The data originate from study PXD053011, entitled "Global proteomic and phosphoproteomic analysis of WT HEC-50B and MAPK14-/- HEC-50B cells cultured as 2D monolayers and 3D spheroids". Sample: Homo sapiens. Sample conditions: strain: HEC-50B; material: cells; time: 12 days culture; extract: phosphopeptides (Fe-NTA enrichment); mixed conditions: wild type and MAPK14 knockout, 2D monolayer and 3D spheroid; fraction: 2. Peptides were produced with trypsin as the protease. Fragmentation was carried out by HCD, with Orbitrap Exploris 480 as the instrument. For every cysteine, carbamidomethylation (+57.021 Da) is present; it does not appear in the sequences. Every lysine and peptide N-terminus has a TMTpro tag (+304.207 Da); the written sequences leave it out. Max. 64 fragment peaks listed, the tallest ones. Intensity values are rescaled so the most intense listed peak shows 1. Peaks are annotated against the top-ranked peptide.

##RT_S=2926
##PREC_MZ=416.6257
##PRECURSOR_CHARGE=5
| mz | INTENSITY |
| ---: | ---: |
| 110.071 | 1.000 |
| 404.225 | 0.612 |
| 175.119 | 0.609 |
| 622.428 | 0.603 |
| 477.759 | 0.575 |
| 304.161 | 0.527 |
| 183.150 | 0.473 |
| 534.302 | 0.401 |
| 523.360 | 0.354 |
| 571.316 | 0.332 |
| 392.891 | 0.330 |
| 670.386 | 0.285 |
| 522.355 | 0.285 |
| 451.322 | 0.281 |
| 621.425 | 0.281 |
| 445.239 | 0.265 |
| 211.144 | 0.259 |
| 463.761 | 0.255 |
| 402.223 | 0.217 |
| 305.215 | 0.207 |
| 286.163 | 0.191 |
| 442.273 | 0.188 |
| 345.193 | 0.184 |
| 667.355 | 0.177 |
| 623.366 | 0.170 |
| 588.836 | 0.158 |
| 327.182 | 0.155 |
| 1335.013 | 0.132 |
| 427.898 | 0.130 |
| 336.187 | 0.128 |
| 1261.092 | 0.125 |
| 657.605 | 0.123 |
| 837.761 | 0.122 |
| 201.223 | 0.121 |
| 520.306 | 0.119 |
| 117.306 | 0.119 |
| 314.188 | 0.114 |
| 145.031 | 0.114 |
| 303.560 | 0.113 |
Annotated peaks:
- H immonium, 110.07
- b4 2+, 404.23
- y1, 175.12
- b5 2+, 477.76
- y2, 304.16
- b6 2+, 534.30
- b2, 571.32
- b3, 670.39
- b8 3+, 445.24
- b7 3+, 402.22
- whole tag, 305.22
- b2 2+, 286.16
- b1, 442.27
- b8 2+, 667.36
Rank 1: HEVHFLHEESILER
Confidence in the match: firm, 99%
Alternatives: none close
Mass error: +2.5 ppm
Explained intensity: 52%
Bonds covered: 10 of 13
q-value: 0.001
Protein match: DNA mismatch repair protein Mlh1 (MLH1, P40692)
Protein's organism: Homo sapiens